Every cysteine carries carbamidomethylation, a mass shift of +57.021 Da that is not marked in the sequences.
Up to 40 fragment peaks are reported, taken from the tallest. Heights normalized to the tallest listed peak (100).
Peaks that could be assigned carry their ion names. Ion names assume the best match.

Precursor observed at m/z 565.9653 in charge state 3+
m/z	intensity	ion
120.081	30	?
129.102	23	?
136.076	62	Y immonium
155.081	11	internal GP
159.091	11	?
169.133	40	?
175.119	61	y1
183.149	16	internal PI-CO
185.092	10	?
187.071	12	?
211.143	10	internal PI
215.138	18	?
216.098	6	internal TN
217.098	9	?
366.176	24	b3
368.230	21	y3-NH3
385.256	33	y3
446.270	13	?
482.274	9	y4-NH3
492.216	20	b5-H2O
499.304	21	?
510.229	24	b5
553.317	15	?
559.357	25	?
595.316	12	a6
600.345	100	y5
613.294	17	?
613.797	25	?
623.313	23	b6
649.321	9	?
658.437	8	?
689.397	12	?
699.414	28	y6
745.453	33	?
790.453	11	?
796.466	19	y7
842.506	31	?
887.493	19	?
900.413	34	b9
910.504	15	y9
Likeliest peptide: DLHSGIYGGPVTNPIR
Estimated confidence: 99%
Competing matches: none
Modifications: none
Chemical formula: C75H118N22O23
Explained intensity: 57%
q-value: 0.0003
Order taken from the database: D1-H3, S4-G5, T12-N13, P14-I15

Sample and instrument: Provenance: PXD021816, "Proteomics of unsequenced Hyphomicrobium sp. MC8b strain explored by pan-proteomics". The sample comes from Hyphomicrobium sp. MC8b. Experimental condition: strain: MC8b; material: cells; medium: mineral minimal medium; time: exponential phase; genome: PRJEB40967. Enzyme: trypsin. Data acquired on Q Exactive HF.